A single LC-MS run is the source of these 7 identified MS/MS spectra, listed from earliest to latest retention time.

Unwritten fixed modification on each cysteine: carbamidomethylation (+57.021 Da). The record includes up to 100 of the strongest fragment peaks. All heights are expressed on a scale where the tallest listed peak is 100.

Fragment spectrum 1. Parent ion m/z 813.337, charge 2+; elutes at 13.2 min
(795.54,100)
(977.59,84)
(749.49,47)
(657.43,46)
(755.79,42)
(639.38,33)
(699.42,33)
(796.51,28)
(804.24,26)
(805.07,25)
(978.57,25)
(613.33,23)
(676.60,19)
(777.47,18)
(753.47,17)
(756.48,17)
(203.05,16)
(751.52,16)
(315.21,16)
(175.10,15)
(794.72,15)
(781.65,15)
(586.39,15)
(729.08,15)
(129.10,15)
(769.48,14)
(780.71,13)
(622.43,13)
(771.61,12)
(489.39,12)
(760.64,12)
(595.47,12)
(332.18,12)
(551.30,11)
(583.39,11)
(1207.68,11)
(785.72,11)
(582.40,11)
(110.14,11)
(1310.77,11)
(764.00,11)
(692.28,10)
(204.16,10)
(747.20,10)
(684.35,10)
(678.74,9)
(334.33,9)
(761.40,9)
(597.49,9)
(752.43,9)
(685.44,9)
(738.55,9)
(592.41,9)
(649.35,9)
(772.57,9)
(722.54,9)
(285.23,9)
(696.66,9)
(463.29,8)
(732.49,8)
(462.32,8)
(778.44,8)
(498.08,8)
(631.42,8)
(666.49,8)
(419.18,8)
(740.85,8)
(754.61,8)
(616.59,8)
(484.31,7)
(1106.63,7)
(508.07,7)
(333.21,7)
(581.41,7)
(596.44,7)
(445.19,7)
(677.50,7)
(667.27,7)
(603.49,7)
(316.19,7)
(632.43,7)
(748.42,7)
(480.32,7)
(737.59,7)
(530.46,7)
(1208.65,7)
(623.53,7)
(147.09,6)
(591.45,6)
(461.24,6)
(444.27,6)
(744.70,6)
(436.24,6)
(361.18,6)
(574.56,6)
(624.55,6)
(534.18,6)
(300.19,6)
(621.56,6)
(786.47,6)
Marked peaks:
  147.09 y1
  551.30 y5
  622.43 y6
  751.52 y7
  977.59 y9
  489.39 y9^2+
  1106.63 y10
  1207.68 y11
  203.05 b2
  332.18 b3
  419.18 b4
  649.35 b6
  631.42 b6-H2O
  175.10 a2
  804.24 precursor-H2O^2+
  623.53 y6 isotope
  752.43 y7 isotope
  978.57 y9 isotope
  1208.65 y11 isotope
Plausible peptides:
1. SDESTEPEEASTESK	near certain, 99%
From protein: Uncharacterized protein (TGME49_294340, S8FFI1)

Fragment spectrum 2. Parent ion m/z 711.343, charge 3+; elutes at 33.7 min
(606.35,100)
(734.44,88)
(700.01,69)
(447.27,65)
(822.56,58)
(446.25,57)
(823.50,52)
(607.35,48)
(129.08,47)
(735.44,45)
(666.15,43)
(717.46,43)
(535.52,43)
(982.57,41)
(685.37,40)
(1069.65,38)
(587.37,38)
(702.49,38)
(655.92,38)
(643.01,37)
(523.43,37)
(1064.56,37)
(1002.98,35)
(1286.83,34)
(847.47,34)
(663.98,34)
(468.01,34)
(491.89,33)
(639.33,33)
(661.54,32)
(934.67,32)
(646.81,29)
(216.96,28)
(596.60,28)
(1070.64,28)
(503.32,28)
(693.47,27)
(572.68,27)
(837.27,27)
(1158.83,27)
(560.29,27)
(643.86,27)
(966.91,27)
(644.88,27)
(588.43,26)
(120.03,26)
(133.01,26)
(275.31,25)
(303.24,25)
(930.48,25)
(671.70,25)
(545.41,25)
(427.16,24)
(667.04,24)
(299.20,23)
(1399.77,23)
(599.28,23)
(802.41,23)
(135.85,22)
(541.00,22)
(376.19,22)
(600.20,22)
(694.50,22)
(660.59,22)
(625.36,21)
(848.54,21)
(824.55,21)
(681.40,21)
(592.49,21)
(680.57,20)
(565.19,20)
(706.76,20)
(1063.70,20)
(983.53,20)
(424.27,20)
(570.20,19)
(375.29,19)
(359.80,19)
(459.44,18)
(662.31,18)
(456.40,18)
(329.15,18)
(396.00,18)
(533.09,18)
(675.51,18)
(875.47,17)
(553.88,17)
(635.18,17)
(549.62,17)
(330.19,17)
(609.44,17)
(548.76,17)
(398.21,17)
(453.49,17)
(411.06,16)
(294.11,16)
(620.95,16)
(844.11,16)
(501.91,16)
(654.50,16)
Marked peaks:
  275.31 y2
  606.35 y5
  735.44 y6
  822.56 y7
  982.57 y8
  491.89 y8^2+
  1069.65 y9
  535.52 y9^2+
  700.01 y12^2+
  966.91 y16^2+
  587.37 b5
  734.44 b6
  847.47 b7
  424.27 b7^2+
  934.67 b8
  468.01 b8^2+
  1063.70 b9
  655.92 b11^2+
  129.08 y1-H2O
  523.43 b9-H2O^2+
  646.81 b11-H2O^2+
  120.03 F immonium
  607.35 y5 isotope
  848.54 b7 isotope
  983.53 y8 isotope
  1070.64 y9 isotope
Plausible peptides:
1. KAQVCFLSESCSEPAYKK	near certain, 99%
From protein: 40S ribosomal protein S12 (RPS12, A0A125YN63)

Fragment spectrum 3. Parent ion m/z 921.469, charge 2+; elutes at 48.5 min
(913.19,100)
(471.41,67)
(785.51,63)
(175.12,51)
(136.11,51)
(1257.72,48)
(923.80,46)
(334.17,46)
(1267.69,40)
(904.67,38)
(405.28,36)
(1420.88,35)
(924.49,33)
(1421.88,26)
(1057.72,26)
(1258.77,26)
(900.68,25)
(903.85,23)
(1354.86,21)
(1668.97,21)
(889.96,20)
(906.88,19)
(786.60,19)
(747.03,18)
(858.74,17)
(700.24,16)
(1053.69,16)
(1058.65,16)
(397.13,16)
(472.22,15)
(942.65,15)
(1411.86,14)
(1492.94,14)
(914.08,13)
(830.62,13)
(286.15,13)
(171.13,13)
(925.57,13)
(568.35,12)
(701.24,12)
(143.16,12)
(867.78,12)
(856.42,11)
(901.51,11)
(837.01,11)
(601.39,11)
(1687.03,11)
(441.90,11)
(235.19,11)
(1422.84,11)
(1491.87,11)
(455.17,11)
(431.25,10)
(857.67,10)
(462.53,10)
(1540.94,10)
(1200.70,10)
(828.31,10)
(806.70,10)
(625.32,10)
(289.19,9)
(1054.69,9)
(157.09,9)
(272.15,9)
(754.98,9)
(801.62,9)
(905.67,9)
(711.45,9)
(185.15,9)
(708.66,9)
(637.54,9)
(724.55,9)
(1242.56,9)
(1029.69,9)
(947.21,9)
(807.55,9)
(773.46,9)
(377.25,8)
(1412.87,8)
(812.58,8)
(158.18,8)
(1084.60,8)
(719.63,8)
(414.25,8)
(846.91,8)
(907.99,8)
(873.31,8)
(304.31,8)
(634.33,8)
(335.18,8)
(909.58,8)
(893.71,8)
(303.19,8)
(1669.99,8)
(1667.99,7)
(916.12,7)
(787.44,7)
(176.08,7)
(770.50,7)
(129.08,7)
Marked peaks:
  175.12 y1
  303.19 y2
  431.25 y3
  601.39 y5
  785.51 y7
  471.41 y8^2+
  719.63 y12^2+
  754.98 y13^2+
  171.13 b2
  334.17 b3
  405.28 b4
  568.35 b5
  625.32 b6
  1057.72 b9
  1411.86 b13
  770.50 b14^2+
  1667.99 b15
  157.09 y1-H2O
  286.15 y2-NH3
  414.25 y3-NH3
  1053.69 y9-NH3
  1200.70 y10-NH3
  1257.72 y11-NH3
  1491.87 y13-NH3
  143.16 a2
  377.25 a4
  873.31 a8
  136.11 Y immonium
  786.60 y7 isotope
  1054.69 y9-NH3 isotope
  1058.65 b9 isotope
  1258.77 y11-NH3 isotope
  1412.87 b13 isotope
Plausible peptides:
1. GIYAYGFERPSAVQQR	near certain, 99%
From protein: RNA helicase (TGME49_256770, A0A125YSV6)

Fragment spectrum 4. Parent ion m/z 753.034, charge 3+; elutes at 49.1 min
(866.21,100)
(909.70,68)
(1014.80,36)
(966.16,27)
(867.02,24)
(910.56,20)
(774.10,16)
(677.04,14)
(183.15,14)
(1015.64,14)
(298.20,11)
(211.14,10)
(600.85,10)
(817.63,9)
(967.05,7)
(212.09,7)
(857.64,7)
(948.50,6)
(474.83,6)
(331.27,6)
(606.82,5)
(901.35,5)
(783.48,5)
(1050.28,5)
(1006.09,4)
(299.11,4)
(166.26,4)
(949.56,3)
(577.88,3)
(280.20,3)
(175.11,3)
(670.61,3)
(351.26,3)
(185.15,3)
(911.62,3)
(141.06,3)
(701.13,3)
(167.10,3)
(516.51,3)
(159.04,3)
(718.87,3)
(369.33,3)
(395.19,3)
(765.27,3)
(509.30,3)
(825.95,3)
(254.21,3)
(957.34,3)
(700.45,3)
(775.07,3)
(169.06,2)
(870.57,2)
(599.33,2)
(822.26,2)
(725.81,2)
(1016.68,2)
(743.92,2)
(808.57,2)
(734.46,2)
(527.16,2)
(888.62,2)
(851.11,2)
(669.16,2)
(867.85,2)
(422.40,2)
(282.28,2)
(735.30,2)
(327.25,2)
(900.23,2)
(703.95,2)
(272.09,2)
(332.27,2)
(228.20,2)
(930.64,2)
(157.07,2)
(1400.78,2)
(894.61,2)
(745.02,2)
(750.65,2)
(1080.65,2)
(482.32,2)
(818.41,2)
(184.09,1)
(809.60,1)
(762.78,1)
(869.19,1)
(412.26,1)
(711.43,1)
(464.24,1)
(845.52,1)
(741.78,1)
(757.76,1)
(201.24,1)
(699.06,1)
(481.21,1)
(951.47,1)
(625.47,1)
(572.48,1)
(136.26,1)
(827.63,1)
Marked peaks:
  175.11 y1
  331.27 y2
  166.26 y2^2+
  948.50 y8
  474.83 y8^2+
  774.10 y14^2+
  817.63 y15^2+
  866.21 y16^2+
  909.70 y17^2+
  966.16 y18^2+
  1014.80 y19^2+
  677.04 y19^3+
  1050.28 y20^2+
  159.04 b2
  527.16 b6
  600.85 y17-H2O^3+
  141.06 b2-H2O
  509.30 b6-H2O
  949.56 y8 isotope
Plausible peptides:
1. ASAPLSPSPLSSVDCGPSTDRR	near certain, 99%
From protein: NLI interacting factor family phosphatase (TGME49_202550, S8F348)

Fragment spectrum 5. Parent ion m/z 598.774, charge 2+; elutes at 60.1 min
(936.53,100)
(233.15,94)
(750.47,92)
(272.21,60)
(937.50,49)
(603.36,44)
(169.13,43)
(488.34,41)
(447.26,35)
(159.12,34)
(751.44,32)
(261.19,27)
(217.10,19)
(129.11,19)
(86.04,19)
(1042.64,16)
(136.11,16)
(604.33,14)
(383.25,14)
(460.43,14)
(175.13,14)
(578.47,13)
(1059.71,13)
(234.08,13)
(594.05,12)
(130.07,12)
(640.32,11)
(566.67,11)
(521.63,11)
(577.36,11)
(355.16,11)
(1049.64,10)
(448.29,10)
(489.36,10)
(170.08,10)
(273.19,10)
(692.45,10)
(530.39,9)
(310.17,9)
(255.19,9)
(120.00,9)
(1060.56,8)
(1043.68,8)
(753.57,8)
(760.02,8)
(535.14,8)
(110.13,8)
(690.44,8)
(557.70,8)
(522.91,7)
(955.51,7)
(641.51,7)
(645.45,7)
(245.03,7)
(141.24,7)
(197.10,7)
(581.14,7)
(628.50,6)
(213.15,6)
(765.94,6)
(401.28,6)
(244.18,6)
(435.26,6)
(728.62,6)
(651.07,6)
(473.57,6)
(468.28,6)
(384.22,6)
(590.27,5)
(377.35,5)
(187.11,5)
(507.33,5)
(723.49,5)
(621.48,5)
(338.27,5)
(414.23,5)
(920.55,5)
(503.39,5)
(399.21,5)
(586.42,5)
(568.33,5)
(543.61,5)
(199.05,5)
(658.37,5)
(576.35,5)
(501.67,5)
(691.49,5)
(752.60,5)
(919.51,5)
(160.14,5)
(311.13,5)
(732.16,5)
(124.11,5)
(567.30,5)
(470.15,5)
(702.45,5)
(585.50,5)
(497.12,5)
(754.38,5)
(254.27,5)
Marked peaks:
  175.13 y1
  272.21 y2
  401.28 y3
  488.34 y4
  603.36 y5
  750.47 y6
  936.53 y7
  1049.64 y8
  261.19 b2
  447.26 b3
  254.27 y2-H2O
  255.19 y2-NH3
  383.25 y3-H2O
  919.51 y7-NH3
  576.35 b4-H2O
  233.15 a2
  86.04 L/I immonium
  159.12 W immonium
  448.29 b3 isotope
  489.36 y4 isotope
  604.33 y5 isotope
  751.44 y6 isotope
  937.50 y7 isotope
Plausible peptides:
1. M[Oxidation]LWFDSEPR	near certain, 99%
From protein: Uncharacterized protein (TGME49_245640, A0A125YPZ5)

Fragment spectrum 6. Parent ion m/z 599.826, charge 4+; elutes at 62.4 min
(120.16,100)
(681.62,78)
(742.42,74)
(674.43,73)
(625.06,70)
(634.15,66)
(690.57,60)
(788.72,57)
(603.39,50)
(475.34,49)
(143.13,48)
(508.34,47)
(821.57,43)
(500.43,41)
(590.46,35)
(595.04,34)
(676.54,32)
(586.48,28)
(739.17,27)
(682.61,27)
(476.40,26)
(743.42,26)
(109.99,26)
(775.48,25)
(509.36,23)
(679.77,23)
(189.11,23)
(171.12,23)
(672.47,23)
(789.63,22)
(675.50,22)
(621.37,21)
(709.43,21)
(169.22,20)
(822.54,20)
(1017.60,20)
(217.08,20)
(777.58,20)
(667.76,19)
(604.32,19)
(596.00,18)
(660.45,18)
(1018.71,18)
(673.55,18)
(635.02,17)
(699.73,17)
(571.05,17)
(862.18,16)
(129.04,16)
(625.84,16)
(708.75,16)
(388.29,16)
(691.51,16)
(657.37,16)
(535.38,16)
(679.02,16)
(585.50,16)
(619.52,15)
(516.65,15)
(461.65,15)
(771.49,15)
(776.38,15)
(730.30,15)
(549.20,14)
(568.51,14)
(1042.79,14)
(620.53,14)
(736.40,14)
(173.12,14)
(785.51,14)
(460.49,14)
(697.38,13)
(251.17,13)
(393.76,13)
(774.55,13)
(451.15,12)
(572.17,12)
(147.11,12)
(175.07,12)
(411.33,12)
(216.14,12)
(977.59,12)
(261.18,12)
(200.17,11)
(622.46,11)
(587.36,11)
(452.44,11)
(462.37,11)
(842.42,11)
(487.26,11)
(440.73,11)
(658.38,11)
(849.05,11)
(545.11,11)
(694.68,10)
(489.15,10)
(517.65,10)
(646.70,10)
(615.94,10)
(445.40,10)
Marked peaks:
  147.11 y1
  388.29 y3
  475.34 y4
  603.39 y5
  674.43 y6
  821.57 y7
  1017.60 y9
  217.08 b2
  590.46 b11^2+
  634.15 b12^2+
  690.57 b13^2+
  739.17 b14^2+
  788.72 b15^2+
  862.18 b16^2+
  657.37 y6-NH3
  625.06 b12-H2O^2+
  681.62 b13-H2O^2+
  189.11 a2
  120.16 F immonium
  604.32 y5 isotope
  675.50 y6 isotope
  822.54 y7 isotope
Plausible peptides:
1. SEESAVKPTLHSIPVFAQSQLK	near certain, 99%
From protein: Uncharacterized protein (TGME49_292950, A0A125YMU5)

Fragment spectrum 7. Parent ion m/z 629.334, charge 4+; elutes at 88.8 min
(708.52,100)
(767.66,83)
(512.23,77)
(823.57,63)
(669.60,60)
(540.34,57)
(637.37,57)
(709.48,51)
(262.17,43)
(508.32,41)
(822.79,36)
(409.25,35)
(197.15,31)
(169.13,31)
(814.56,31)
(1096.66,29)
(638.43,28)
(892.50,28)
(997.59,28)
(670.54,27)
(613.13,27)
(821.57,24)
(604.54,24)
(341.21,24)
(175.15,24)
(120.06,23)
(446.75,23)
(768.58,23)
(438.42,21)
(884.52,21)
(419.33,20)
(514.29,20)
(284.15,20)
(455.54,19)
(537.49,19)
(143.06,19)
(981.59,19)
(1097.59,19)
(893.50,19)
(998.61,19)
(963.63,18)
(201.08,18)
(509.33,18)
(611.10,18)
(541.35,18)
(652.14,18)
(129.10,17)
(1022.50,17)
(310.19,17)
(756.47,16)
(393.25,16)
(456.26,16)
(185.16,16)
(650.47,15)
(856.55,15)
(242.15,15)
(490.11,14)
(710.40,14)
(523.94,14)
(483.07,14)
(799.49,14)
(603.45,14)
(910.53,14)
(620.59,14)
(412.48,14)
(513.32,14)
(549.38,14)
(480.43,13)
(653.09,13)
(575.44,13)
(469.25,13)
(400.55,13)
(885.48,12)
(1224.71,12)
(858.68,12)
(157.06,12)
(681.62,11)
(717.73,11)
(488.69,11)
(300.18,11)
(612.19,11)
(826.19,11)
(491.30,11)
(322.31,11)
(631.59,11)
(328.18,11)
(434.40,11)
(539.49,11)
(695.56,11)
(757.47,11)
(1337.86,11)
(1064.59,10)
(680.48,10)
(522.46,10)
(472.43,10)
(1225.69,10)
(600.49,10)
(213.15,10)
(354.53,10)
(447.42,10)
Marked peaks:
  175.15 y1
  262.17 y2
  514.29 y4
  756.47 y6
  884.52 y7
  997.59 y8
  1096.66 y9
  1224.71 y10
  1337.86 y11
  669.60 y11^2+
  767.66 y13^2+
  512.23 y13^3+
  185.16 b2
  322.31 b3
  393.25 b4
  197.15 b4^2+
  540.34 b5
  637.37 b6
  708.52 b7
  823.57 b8
  412.48 b8^2+
  910.53 b9
  981.59 b10
  892.50 b9-H2O
  680.48 a7
  120.06 F immonium
  541.35 b5 isotope
  638.43 b6 isotope
  709.48 b7 isotope
  885.48 y7 isotope
  893.50 b9-H2O isotope
  998.61 y8 isotope
  1097.59 y9 isotope
  1225.69 y10 isotope
Plausible peptides:
1. LAHAFPADSAPVLQVLQELHDSR	near certain, 99%
From protein: Adaptin n terminal region domain-containing protein (TGME49_221940, S8GJK1)

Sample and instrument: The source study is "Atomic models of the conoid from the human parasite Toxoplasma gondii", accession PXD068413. Source species: Toxoplasma gondii. Protein digestion was performed with trypsin. Instrument for these spectra: Orbitrap Eclipse. MS2 resolution: low (0.5 m/z tolerance).